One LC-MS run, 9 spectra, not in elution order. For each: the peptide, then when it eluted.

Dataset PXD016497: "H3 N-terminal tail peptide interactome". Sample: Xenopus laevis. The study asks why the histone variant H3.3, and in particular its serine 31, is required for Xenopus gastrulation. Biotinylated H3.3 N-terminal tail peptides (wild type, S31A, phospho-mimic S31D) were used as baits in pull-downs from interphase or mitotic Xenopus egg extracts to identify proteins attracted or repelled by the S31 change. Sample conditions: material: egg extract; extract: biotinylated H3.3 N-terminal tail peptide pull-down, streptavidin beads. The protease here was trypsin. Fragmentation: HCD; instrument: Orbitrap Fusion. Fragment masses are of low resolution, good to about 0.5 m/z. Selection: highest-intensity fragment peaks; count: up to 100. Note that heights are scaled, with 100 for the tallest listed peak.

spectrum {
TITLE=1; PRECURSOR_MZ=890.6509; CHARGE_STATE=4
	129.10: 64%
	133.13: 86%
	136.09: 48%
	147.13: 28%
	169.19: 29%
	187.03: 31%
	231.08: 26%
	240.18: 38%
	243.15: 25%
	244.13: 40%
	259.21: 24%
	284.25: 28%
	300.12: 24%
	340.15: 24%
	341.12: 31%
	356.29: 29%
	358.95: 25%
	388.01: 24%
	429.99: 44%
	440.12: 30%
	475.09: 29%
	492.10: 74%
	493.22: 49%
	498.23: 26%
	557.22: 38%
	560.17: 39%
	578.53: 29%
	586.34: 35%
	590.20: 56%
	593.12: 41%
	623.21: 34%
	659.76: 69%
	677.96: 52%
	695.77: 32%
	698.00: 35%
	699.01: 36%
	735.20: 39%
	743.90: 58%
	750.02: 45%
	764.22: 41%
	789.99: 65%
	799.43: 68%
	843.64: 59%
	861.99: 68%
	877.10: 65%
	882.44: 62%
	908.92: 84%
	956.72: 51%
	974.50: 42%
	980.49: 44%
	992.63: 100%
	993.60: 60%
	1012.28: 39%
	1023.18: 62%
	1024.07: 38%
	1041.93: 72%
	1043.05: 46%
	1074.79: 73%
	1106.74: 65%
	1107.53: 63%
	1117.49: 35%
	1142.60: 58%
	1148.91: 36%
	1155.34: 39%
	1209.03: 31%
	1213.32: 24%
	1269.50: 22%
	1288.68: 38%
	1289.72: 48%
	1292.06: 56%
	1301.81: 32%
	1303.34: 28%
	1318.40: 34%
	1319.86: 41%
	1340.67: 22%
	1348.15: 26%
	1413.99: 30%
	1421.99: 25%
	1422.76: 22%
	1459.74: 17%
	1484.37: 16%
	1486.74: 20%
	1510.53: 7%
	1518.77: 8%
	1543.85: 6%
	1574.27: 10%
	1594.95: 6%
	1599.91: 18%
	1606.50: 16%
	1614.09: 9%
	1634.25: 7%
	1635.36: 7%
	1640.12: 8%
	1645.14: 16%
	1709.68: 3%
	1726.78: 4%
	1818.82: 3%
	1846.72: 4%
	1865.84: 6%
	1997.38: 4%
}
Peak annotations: 133.13: y1 +N, 590.20: y6, 187.03: b3++ +KED, 623.21: b5 +LH, 1318.40: b11, 659.76: b11++, 1486.74: b13 +PA, 743.90: b13++, 992.63: b18++, 1041.93: b19++ +V, 1106.74: b20++ +E, 1421.99: b26++, 1459.74: y14-H2O, 1726.78: y17-H2O, 240.18: b2-H2O, 356.29: b3-NH3, 1348.15: b25-H2O++
Rank 1: KEDLHPDQPEEPAAEEPAVEATESIEQVGDGEN, 0.99
RT (min): 65.7

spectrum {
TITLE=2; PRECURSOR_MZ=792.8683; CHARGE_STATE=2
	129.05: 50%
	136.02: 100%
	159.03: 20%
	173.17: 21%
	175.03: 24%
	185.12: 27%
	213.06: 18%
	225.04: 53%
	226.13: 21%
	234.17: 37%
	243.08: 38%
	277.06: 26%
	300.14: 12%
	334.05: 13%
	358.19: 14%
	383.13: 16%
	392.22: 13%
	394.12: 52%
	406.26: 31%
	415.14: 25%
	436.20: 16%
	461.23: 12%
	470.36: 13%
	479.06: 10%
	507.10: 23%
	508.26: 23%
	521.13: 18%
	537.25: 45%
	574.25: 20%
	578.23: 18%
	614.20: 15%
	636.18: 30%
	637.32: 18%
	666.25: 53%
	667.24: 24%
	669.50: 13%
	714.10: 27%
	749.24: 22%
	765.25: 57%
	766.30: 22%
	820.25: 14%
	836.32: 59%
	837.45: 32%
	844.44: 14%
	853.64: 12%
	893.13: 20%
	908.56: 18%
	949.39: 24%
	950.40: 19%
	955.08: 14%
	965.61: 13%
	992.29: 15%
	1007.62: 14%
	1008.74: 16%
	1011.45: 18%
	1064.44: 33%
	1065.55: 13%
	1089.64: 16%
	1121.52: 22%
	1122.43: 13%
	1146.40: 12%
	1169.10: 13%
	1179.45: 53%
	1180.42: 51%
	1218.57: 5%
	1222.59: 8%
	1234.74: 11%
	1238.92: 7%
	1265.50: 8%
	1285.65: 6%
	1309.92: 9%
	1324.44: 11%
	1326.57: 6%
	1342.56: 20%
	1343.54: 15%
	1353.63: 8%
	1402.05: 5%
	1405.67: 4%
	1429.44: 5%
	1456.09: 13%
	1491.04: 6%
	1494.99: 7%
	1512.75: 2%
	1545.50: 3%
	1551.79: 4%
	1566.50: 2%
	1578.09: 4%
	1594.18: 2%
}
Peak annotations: 234.17: y2 +SK, 436.20: y4 +SD, 537.25: y5 +T, 666.25: y6 +E, 765.25: y7 +V, 383.13: y7++, 836.32: y8 +A, 949.39: y9 +L, 1064.44: y10 +D, 1179.45: y11 +D, 1342.56: y12 +Y, 243.08: b2 +[+42.0106]-SL, 406.26: b3 +Y, 521.13: b4 +D, 636.18: b5 +D, 749.24: b6 +L, 820.25: b7 +A, 129.05: y1-H2O, 225.04: b2-H2O, 1218.57: b11-H2O, 1121.52: a10, 136.02: immonium Y, 667.24: y6 M+1, 766.30: y7 M+1, 837.45: y8 M+1, 1065.55: y10 M+1, 1343.54: y12 M+1
Rank 1: [+42.0106]-SLYDDLAVETSDSK, 0.99
RT (min): 84.2

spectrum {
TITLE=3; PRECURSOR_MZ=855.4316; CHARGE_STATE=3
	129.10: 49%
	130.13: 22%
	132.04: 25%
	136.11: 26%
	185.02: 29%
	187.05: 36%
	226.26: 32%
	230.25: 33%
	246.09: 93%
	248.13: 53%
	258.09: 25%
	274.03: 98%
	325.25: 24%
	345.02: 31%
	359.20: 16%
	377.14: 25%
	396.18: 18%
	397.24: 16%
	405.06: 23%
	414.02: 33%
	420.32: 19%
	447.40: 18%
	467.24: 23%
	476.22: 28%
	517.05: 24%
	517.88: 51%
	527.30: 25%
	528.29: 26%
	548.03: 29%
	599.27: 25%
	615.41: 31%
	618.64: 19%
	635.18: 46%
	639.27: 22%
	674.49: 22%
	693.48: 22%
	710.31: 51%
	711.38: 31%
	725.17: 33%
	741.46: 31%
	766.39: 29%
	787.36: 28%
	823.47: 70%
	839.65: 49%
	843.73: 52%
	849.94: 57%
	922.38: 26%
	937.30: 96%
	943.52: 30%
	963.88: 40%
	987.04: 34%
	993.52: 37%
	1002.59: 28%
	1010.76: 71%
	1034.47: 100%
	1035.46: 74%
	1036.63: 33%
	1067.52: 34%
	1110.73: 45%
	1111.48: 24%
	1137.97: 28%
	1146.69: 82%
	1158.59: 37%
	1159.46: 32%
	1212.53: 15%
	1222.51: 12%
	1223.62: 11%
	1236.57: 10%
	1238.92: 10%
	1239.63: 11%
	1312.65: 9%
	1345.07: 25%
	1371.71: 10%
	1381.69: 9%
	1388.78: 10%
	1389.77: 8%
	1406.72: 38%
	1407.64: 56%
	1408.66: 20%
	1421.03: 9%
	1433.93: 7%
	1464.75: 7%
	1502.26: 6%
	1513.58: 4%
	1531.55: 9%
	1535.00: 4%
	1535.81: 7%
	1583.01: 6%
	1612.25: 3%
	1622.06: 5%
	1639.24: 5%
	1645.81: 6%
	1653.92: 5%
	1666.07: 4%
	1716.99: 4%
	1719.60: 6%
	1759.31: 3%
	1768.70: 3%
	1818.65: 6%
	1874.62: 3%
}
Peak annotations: 248.13: y2 +TK, 377.14: y3 +E, 476.22: y4 +V, 639.27: y5 +Y, 710.31: y6 +A, 1034.47: y9 +PQV, 517.88: y9++, 1222.51: y11 +ST, 1406.72: y13 +PS, 1010.76: y18++, 1067.52: y19++ +L, 1110.73: y20++ +S, 1238.92: y22++ +WA, 274.03: b2 +SW, 345.02: b3 +A, 943.52: b8, 1158.59: b10 +SK, 963.88: b18++, 129.10: y1-H2O, 359.20: y3-H2O, 527.30: b5-H2O, 1513.58: b14-NH3, 246.09: a2, 937.30: y8 or y17++, 136.11: immonium Y, 1035.46: y9 M+1, 1159.46: b10 M+1, 1223.62: y11 M+1
Rank 1: SWASLFHNSKPSSTPQVAYVETK, 0.99
RT (min): 50.3

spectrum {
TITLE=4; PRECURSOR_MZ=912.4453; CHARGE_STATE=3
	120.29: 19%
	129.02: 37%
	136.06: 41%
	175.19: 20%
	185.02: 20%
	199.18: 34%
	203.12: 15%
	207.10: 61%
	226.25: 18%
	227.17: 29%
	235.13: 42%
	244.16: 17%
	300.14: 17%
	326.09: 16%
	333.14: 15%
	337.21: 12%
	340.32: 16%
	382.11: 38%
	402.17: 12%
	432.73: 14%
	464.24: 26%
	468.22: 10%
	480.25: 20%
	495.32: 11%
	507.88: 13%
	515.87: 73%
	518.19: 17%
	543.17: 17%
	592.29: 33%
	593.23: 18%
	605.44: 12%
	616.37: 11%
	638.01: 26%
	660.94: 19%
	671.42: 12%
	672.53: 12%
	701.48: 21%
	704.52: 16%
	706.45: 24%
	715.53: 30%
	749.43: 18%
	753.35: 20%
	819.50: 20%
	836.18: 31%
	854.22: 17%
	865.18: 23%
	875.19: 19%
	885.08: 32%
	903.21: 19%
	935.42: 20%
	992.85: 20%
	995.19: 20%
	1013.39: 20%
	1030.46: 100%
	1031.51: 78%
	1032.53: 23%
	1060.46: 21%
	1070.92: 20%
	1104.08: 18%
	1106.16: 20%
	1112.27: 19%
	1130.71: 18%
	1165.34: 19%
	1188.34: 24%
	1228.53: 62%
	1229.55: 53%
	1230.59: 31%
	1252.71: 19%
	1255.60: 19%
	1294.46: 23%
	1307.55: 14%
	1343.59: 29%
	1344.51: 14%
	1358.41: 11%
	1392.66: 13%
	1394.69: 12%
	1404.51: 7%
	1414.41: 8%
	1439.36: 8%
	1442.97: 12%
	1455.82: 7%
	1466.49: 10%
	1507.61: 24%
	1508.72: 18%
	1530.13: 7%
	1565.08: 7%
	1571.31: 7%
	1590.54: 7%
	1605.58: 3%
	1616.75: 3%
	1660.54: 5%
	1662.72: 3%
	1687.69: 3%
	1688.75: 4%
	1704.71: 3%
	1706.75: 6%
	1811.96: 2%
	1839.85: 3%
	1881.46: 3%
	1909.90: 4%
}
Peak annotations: 175.19: y1 +R, 333.14: y3 +AS, 464.24: y4 +M, 592.29: y5 +Q, 819.50: y7 +NI, 1030.46: y9 +PN, 515.87: y9++, 1228.53: y11 +PT, 1343.59: y12 +D, 672.53: y12++, 854.22: y15++ +HQV, 992.85: y17++ +YL, 235.13: b2 +SF, 382.11: b3 +F, 495.32: b4 +L, 1392.66: b11, 1507.61: b12 +D, 244.16: y2-H2O, 1013.39: y9-NH3, 1687.69: b14-H2O, 1688.75: b14-NH3, 207.10: a2, 136.06: immonium Y, 1031.51: y9 M+1, 1229.55: y11 M+1, 1344.51: y12 M+1, 1508.72: b12 M+1
Rank 1: SFFLQEYLHQVDPTPNNIQMASR, 0.99
RT (min): 84.5

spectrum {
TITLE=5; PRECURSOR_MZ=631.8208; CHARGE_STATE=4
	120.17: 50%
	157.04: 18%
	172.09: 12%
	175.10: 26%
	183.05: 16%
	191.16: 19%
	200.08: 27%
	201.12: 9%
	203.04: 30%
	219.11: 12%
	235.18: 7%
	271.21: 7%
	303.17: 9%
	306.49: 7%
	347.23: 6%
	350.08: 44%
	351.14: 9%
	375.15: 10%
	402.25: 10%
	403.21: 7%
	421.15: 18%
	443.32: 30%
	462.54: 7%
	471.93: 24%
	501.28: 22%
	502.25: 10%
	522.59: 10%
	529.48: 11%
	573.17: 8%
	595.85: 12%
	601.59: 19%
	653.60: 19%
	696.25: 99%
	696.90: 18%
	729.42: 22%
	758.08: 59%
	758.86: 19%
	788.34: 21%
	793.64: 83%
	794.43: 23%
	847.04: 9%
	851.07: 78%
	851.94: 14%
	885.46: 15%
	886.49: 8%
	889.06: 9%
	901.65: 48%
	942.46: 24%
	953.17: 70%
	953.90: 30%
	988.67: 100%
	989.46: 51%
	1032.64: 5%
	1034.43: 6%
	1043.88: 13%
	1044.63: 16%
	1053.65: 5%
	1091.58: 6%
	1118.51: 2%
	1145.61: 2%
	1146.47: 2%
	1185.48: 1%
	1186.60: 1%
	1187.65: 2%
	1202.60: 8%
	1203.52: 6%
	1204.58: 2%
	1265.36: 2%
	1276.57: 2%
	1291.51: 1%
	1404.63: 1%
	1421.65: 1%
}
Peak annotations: 303.17: y2 +RK, 402.25: y3 +V, 501.28: y4 +V, 788.34: y7 +SAE, 885.46: y8 +P, 443.32: y8++, 942.46: y9 +G, 471.93: y9++, 1202.60: y11 +FI, 729.42: y13++ +VR, 758.08: y14++ +G, 793.64: y15++ +A, 529.48: y15+++, 851.07: y16++ +D, 901.65: y17++ +T, 953.17: y18++ +C, 988.67: y19++ +A, 203.04: b2 +SD, 350.08: b3 +F, 421.15: b4 +A, 175.10: a2, 120.17: immonium F, 351.14: b3 M+1, 886.49: y8 M+1, 1203.52: y11 M+1
Rank 1: SDFAQACTDAGVRFIGPSAEVVRK, 0.99
RT (min): 63.5

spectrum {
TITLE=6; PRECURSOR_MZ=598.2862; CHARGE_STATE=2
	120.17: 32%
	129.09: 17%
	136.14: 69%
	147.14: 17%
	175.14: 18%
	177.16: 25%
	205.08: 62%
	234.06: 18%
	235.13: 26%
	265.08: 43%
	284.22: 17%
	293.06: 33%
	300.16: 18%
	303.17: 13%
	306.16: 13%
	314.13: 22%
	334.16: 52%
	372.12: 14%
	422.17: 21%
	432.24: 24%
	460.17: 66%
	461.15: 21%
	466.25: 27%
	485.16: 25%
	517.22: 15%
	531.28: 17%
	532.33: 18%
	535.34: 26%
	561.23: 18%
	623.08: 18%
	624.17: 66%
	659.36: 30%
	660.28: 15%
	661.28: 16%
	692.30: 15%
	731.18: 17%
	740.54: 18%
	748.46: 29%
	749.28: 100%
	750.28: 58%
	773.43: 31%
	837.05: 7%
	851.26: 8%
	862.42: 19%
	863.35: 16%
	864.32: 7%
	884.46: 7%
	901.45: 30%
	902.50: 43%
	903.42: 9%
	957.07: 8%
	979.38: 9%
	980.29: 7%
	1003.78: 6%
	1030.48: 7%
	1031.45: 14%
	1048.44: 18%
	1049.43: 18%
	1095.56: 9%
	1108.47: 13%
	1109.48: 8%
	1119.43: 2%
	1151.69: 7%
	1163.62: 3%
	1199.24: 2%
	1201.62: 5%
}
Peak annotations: 147.14: y1 +K, 234.06: y2 +S, 460.17: y4 +PE, 561.23: y5 +T, 692.30: y6 +M, 749.28: y7 +G, 862.42: y8 +L, 1048.44: y10 +GE, 205.08: b2 +FG, 334.16: b3 +E, 1049.43: b10, 129.09: y1-H2O, 1030.48: y10-H2O, 177.16: a2, 306.16: a3, 1031.45: b10-H2O or y10-NH3, 461.15: y4 M+1, 750.28: y7 M+1
Rank 1: FGELGMTPESK, 0.99
RT (min): 38.0

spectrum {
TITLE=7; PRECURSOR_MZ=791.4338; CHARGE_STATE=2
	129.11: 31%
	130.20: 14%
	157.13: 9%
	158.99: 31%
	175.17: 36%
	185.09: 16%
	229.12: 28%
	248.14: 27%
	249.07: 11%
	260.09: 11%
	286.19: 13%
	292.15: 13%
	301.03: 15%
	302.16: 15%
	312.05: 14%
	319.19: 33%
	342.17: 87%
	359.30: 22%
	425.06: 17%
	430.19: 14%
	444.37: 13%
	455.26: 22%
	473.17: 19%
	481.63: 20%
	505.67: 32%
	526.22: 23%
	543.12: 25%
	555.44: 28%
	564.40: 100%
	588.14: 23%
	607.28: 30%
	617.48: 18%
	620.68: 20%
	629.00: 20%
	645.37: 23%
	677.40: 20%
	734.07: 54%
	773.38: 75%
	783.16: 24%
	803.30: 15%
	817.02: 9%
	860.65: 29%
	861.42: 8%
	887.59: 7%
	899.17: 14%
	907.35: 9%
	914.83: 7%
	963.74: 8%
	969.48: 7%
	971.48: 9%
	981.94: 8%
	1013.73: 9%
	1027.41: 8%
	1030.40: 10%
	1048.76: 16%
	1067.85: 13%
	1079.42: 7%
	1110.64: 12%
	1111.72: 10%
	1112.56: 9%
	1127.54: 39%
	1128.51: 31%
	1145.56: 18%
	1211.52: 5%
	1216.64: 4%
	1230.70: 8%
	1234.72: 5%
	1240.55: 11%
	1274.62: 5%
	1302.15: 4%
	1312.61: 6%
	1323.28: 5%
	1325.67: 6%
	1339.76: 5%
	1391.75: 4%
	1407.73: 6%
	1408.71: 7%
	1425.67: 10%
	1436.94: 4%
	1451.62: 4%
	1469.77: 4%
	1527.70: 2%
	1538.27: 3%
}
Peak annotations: 175.17: y1 +R, 1030.40: y8, 1127.54: y9 +P, 564.40: y9++, 1240.55: y10 +L, 677.40: y11++ +L, 734.07: y12++ +L, 229.12: b2 +DL, 342.17: b3 +L, 455.26: b4 +L, 1407.73: b12, 157.13: y1-H2O, 555.44: y9-H2O++, 1234.72: b11-NH3, 1128.51: y9 M+1
Rank 1: DLLLPPSEEEKRR, 0.99
RT (min): 24.4

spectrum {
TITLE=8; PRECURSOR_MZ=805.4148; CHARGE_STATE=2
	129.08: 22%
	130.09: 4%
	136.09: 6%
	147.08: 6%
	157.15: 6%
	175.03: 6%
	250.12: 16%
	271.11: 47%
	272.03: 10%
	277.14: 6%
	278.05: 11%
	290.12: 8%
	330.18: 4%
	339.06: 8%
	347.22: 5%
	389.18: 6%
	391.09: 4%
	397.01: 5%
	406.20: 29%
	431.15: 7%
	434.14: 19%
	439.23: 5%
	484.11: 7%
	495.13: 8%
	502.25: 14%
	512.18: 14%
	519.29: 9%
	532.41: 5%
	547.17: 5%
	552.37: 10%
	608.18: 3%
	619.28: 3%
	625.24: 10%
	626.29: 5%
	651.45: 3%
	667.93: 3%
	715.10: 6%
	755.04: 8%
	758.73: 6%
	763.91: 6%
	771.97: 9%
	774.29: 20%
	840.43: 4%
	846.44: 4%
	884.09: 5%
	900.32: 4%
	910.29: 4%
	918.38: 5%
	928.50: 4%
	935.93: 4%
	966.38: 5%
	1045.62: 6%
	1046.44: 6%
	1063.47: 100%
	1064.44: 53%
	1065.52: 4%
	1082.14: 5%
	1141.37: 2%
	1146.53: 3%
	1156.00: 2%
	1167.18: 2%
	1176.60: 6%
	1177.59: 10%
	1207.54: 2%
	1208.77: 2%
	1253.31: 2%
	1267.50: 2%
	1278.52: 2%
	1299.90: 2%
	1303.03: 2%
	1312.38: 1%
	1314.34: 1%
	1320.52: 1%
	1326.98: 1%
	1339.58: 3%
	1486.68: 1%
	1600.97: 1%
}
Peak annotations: 147.08: y1 +K, 439.23: y3 +YE, 552.37: y4 +I, 651.45: y5 +V, 966.38: y8 +SNN, 1063.47: y9 +P, 532.41: y9++, 1176.60: y10 +I, 1339.58: y11 +Y, 157.15: b2 +GV, 271.11: b3 +N, 434.14: b4 +Y, 547.17: b5 +I, 1045.62: y9-H2O, 406.20: a4, 519.29: a5, 129.08: a2 or y1-H2O, 136.09: immonium Y, 1064.44: y9 M+1
Rank 1: GVNYIPSNNVIYEK, 0.99
RT (min): 50.1

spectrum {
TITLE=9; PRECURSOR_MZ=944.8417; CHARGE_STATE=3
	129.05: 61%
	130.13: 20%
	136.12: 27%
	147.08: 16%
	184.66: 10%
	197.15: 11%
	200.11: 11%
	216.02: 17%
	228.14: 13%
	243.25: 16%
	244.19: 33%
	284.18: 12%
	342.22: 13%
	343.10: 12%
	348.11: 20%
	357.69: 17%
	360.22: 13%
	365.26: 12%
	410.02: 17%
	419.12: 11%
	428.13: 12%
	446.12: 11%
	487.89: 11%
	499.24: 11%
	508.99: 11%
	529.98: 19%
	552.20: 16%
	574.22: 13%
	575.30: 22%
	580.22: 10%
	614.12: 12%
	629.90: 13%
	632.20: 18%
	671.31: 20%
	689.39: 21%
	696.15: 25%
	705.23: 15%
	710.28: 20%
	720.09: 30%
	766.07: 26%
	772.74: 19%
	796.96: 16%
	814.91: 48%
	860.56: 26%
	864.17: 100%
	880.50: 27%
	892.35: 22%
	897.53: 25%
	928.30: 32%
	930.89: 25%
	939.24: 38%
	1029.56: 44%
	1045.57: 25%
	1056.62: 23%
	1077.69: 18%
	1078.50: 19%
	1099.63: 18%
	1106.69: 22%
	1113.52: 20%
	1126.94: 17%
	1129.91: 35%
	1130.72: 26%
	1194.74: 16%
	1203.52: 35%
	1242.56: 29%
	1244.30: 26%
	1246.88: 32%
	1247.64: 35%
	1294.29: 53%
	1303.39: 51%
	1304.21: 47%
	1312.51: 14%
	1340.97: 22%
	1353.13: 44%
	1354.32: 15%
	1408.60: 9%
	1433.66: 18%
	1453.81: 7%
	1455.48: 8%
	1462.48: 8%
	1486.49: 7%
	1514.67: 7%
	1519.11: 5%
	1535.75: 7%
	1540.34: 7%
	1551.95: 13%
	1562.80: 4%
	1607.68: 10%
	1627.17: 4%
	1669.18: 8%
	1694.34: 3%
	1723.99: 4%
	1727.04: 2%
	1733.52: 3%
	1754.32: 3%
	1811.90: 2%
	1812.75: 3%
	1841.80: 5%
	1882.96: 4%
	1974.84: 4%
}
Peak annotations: 147.08: y1 +K, 348.11: y4 +GGS, 419.12: y5 +A, 632.20: y8 +GGV, 814.91: y17++, 1727.04: y18 +V, 864.17: y18++, 1841.80: y19 +D, 1029.56: y21++ +SE, 1203.52: y24++ +FSL, 1246.88: y25++ +S, 1303.39: y26++ +L, 1353.13: y27++ +V, 228.14: b2 +KV, 428.13: b4 +LS, 1106.69: b10, 529.98: b14+++, 772.74: b22+++, 129.05: y1-H2O, 1453.81: y16-H2O, 1294.29: y26-H2O++, 200.11: a2, 1078.50: a10, 575.30: y7 or b5, 1129.91: y23++ or b21++, 939.24: parent-H2O+++
Rank 1: KVLSFSLSEDVRPQDTVSVIGGVAGGSK, 0.99
RT (min): 70.3